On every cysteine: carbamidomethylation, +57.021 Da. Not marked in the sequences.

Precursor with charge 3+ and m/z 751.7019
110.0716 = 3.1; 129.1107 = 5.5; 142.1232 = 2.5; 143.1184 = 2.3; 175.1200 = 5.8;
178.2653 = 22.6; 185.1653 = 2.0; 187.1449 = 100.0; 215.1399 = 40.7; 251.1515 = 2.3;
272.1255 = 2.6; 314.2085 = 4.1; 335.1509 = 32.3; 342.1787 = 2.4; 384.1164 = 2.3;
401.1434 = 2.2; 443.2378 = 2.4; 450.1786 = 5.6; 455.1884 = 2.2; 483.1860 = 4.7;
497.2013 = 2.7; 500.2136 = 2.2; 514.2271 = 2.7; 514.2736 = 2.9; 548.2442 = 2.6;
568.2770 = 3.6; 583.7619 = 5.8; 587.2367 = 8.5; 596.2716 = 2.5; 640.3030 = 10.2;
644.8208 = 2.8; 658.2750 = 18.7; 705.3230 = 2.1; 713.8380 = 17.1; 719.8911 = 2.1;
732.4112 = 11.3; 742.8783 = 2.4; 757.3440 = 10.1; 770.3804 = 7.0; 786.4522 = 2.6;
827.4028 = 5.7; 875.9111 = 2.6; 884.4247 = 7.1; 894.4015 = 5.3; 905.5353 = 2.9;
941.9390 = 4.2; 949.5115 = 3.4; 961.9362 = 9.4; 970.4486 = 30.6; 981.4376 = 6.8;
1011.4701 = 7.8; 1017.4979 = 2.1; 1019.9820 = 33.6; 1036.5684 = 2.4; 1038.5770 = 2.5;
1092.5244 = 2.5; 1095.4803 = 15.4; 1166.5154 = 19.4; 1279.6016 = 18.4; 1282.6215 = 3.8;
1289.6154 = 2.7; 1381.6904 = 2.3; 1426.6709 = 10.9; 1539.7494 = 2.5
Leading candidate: TIVGDNNLFLANSHVAHDCR 99%
Elemental formula: C95H149N31O31S; Monoisotopic mass: 2252.0756 Da; Precursor error: +3.6 ppm; Cleavages seen: 18 of 19; Protein: Acyl-[acyl-carrier-protein]--UDP-N-acetylglucosamine O-acyltransferase (lpxA, Q2K8X7); Location: 111-130; Measured neutral mass: 2252.084 Da; Order not shown by the fragments: T1-I2
Peak labels: 110.0716 is Imm-H, 175.1200 is y1+, 187.1449 is a2+, 215.1399 is b2+, 272.1255 is int VGD, 314.2085 is b3+, 335.1509 is y2+, 342.1787 is int NNL, 401.1434 is int GDNN, 450.1786 is y3+, 548.2442 is y9++, 583.7619 is y10++, 587.2367 is y4+, 640.3030 is y11++, 658.2750 is y5+, 705.3230 is y12-NH3++, 713.8380 is y12++, 757.3440 is y6+, 770.3804 is y13++, 827.4028 is y14++, 875.9111 is y15-NH3++, 884.4247 is y15++, 894.4015 is y7+, 941.9390 is y16++, 961.9362 is y17-NH3++, 970.4486 is y17++, 981.4376 is y8+, 1011.4701 is y18-NH3++, 1019.9820 is y18++, 1095.4803 is y9+, 1166.5154 is y10+, 1279.6016 is y11+, 1426.6709 is y12+, 1539.7494 is y13+

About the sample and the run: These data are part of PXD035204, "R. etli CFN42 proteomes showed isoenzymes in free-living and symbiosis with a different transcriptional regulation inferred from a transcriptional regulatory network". In terms of species, the sample is from Rhizobium etli CFN 42. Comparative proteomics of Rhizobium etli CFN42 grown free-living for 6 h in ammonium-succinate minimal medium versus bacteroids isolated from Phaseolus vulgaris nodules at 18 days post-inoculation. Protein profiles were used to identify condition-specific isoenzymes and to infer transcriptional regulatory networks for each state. Recorded for this sample: strain: CFN42; material: bacteroids from root nodules; setting: symbiosis with Phaseolus vulgaris; time: 18 days post-inoculation. Protein digestion was performed with trypsin. The instrument was LTQ, and the fragmentation method was HCD.